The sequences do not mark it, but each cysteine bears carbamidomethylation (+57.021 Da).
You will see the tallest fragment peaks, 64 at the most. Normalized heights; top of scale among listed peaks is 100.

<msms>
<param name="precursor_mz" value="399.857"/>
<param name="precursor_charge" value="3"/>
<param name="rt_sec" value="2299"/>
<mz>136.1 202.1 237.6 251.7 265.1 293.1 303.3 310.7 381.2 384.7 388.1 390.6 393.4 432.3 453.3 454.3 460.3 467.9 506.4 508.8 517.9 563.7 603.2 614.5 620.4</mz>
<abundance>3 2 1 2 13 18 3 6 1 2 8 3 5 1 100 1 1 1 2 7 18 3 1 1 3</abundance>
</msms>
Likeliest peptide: YEVGEGMEKR
How sure: 0.99
Matched intensity: 81% | Bonds covered: 4 of 9 | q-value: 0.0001 | Organism: Staphylococcus aureus | Neutral mass: 1196.549 Da | Stretches of unproven order: V3-E5, G6-E8, K9-R10
What each peak is: 453.3 y8++, 293.1 b2+, 517.9 y9++, 265.1 a2+, 508.8 y9-H2O++, 310.7 y5++, 303.3 y2+, 620.4 y5+

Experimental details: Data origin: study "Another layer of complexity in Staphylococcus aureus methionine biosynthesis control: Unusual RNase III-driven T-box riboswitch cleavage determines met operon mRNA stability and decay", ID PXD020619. Sample species: Staphylococcus aureus subsp. aureus str. Newman. Protease for the digest: trypsin. The method of fragmentation was CID. Expect fragment mass errors of up to 0.5 m/z.